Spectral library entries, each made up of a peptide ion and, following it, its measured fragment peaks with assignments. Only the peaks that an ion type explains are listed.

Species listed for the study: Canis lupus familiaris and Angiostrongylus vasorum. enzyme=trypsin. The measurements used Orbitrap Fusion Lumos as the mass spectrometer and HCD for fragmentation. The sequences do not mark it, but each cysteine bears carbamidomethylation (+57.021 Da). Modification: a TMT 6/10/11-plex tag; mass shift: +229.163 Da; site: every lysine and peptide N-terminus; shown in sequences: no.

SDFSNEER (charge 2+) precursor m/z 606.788
-----
102.055=210 [immonium E]
175.118=1000 [y1]
230.170=410 [whole tag]
304.160=817 [y2]
432.228=645 [b2]
666.325=301 [b4]
780.372=425 [b5]
781.345=986 [y6]
881.421=349 [a6]
909.412=630 [b6]
-----
How sure: 98%